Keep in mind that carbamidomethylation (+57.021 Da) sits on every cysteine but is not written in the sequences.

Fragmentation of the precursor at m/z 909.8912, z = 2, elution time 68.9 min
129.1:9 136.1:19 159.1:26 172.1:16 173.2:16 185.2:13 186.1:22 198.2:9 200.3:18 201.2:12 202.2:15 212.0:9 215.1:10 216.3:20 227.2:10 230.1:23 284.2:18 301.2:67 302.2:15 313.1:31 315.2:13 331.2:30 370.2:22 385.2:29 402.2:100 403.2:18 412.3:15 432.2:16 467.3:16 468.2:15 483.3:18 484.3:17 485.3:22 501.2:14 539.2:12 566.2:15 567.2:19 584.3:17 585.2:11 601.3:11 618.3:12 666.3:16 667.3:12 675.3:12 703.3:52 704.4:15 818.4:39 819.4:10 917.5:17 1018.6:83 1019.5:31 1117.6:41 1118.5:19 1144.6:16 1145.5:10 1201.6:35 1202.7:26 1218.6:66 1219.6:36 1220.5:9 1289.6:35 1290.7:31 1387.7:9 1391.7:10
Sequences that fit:
  ANDMWGPTEDPNSAWK (prob. 90%)
PTMs: none | Formula: C79H111N21O27S | Precursor error: -0.0 ppm | Explained intensity: 25% | Cleavages seen: 6 of 15 | Observed mass: 1817.768 Da
Fragment ions: 129.1: y1-H2O+ | 159.1: imm W | 186.1: b2+ | 284.2: b3-NH3+ | 301.2: b3+ | 315.2: y2-H2O+ | 432.2: b4+ | 601.3: b5-NH3+ | 618.3: b5+ | 675.3: b6+ | 1117.6: b10+ | 1118.5: b10+ 13C | 1144.6: y10+ | 1145.5: y10+ 13C | 1201.6: y11+ | 1202.7: y11+ 13C | 1387.7: y12+

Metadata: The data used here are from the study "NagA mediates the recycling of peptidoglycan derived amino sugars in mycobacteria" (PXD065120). The sample was sourced from Mycolicibacterium smegmatis. Sample conditions: material: whole cells; medium: Middlebrook 7H9; time: mid-exponential phase (OD600 0.8); genotype: wild type. Enzyme used for proteolysis: trypsin. Spectra from Orbitrap Fusion. Expect fragment mass errors of up to 0.5 m/z.